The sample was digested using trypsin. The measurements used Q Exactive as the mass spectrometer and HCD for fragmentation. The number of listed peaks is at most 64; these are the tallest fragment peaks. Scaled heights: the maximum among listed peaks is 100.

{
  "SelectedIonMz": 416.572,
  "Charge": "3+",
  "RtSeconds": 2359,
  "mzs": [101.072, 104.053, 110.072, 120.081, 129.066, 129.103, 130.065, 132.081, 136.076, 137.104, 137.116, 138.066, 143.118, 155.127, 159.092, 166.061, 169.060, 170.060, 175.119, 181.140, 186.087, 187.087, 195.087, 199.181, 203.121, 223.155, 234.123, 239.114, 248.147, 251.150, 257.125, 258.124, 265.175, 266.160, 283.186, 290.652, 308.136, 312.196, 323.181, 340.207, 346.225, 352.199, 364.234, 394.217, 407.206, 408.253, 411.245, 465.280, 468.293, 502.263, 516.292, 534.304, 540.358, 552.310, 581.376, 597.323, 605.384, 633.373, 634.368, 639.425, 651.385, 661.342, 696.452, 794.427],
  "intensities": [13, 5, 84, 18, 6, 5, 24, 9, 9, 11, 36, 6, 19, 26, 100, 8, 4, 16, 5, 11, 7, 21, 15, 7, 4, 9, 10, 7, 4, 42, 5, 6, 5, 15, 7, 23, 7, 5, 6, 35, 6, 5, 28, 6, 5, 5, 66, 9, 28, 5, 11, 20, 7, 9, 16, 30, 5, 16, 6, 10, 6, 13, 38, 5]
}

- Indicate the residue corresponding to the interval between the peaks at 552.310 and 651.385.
  Gap of 99.075 observed, consistent with residue mass 99.068 for valine (V).

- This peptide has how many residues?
  The peptide has 11 residues.

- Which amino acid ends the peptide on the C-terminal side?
  Lysine, i.e. K.

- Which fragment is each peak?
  {"101.072": "immonium Q", "110.072": "immonium H", "129.066": "internal AG", "137.116": "y1-H2O", "155.127": "y1", "159.092": "immonium W", "186.087": "internal GQ", "199.181": "a2", "223.155": "internal IH-CO", "239.114": "internal HT", "251.150": "internal IH", "257.125": "internal AGQ", "258.124": "internal WA", "265.175": "y2-H2O", "266.160": "y2-NH3", "283.186": "y2", "290.652": "y5-NH3++", "323.181": "y3-NH3", "340.207": "y3", "346.225": "b3-H2O", "352.199": "internal IHT", "364.234": "b3", "394.217": "y4-NH3", "411.245": "y4", "465.280": "b4", "502.263": "y9-H2O++", "534.304": "b5-H2O", "552.310": "b5", "597.323": "y5", "633.373": "b6-H2O", "651.385": "b6"}

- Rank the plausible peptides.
  IIHTSVWAGQK(+8)
Probability correct: 0.90
Lower-ranked matches: IHITSVWAGQK(+8), probability 0.05

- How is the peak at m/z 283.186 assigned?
  At m/z 283.186: y2, corresponding to the last 2 residues (QK), charge 1+.

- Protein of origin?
  Pre-mRNA-processing-splicing factor 8 (PRPF8, Q6P2Q9), residues 1821 to 1831.